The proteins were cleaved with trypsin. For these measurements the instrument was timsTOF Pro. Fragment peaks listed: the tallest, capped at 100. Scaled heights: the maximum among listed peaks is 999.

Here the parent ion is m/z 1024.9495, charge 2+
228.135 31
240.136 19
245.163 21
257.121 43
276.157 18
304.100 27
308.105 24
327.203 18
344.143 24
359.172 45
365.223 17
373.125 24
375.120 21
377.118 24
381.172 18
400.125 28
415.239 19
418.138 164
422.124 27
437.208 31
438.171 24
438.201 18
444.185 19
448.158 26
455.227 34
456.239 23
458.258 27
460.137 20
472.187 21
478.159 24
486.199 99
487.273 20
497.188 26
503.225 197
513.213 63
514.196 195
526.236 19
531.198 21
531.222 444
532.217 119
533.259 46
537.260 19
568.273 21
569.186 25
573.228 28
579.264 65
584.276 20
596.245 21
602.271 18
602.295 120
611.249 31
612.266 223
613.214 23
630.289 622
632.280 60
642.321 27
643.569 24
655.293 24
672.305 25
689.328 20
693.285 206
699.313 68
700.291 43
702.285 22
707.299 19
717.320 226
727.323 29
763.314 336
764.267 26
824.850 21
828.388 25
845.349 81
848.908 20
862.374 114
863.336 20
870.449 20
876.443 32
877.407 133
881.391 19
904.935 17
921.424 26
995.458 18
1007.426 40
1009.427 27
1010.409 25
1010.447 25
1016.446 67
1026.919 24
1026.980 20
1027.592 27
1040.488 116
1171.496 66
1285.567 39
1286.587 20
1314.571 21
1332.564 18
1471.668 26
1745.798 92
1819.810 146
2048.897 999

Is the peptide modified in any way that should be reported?
Yes, it is modified: carbamidomethylation on C13.

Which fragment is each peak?
276.157: y2; 533.259: y4; 693.285: y5; 877.407: y7; 1040.488: y8; 1332.564: y10; 1745.798: y14; 304.100: b3; 418.138: b4; 531.222: b5; 630.289: b6; 717.320: b7; 1009.427: b9; 1285.567: b11; 1314.571: y10-H2O; 400.125: b4-H2O; 513.213: b5-H2O; 514.196: b5-NH3; 699.313: b7-H2O; 700.291: b7-NH3; 862.374: b8-H2O; 503.225: a5; 602.295: a6; 689.328: a7; 1016.446: precursor-NH3^2; 2048.897: precursor; 228.135: internal NL; 327.203: internal NLV; 359.172: internal MNL

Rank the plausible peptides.
DGMNLVSYEYIAC(cam)QEEK
Match probability: 0.99